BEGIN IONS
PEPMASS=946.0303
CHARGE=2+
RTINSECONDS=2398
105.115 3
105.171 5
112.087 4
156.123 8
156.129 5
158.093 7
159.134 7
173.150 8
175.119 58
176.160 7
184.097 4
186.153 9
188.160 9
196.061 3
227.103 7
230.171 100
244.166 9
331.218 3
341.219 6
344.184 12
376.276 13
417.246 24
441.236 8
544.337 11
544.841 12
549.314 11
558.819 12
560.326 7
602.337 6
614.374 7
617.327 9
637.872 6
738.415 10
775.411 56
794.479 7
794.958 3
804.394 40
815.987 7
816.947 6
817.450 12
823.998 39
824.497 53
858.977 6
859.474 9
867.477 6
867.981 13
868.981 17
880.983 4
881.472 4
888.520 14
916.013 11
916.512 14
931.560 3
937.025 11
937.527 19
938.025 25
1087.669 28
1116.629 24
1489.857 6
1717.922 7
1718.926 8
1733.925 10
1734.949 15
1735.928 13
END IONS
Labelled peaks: y1 +R (175.12); y3 +LE (417.25); y5 +AE (617.33); y7 +LK[TMT6plex] (1087.67); y7²⁺ (544.34); y10²⁺ +K[TMT6plex]SD (824.00); b3 +[Acetyl]-SDK[TMT6plex] (602.34); b5 +SD (804.39); b7²⁺ +LK[TMT6plex] (637.87); b11²⁺ (858.98); y1-NH3 (158.09); precursor-H2O²⁺ (937.03); precursor-NH3²⁺ (937.53); int. DK[TMT6plex]S (560.33); Imm-R-NH3 (112.09); intact tag (230.17); y7²⁺ 13C (544.84); y10²⁺ 13C (824.50); b11²⁺ 13C (859.47); precursor-NH3²⁺ 13C (938.03)
ID: [Acetyl]-SDK[TMT6plex]SDLK[TMT6plex]AELER (secure)
PTMs: acetylation on the N-terminus, a TMT 6/10/11-plex tag on K3 and a TMT 6/10/11-plex tag on K7; Chemical formula: C75[13C]8H141N19[15N]2O28; Matched intensity: 53%; Precursor neutral mass: 1890.046 Da

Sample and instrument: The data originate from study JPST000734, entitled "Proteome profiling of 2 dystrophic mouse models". Sample source (organism): Mus musculus. Sample conditions: strain: C57BL/6 background; material: tibialis anterior muscle; health: mixed: healthy and Duchenne muscular dystrophy models; time: 16 weeks of age; multiplexed genotypes: wild type, mdx, mdx52 (3 mice each); fraction: IEF fraction 35. Peptides were generated by digestion with trypsin. The peptide ions were fragmented by HCD; the mass spectrometer was Q Exactive.